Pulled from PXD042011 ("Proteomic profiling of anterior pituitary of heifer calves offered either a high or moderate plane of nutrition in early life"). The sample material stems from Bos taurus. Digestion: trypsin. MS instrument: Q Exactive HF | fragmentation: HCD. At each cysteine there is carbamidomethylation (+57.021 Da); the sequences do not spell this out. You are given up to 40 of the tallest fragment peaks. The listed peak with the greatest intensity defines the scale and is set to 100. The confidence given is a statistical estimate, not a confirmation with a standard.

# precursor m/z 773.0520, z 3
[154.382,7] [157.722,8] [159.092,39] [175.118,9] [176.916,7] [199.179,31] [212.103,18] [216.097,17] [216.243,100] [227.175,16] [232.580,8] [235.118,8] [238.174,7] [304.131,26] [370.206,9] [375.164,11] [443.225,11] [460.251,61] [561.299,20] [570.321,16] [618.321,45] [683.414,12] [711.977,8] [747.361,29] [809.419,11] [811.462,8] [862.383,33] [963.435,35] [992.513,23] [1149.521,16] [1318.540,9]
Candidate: LLQSQIQQQTWTDEGTPSTR
Confidence in the match: 99%
Modified residues: none
Matched intensity: 62%
Taxon: Bos taurus
Neutral mass: 2316.134 Da
Fragment matches:
[154.382,7](?) [157.722,8](?) [159.092,39](W immonium) [175.118,9](y1) [176.916,7](?) [199.179,31](a2) [212.103,18](?) [216.097,17](int. QS) [216.243,100](?) [227.175,16](b2) [232.580,8](?) [235.118,8](?) [238.174,7](?) [304.131,26](?) [370.206,9](int. QIQ) [375.164,11](?) [443.225,11](y4-NH3) [460.251,61](y4) [561.299,20](y5) [570.321,16](b5) [618.321,45](y6) [683.414,12](b6) [711.977,8](?) [747.361,29](y7) [809.419,11](?) [811.462,8](b7) [862.383,33](y8) [963.435,35](y9) [992.513,23](?) [1149.521,16](y10) [1318.540,9](?)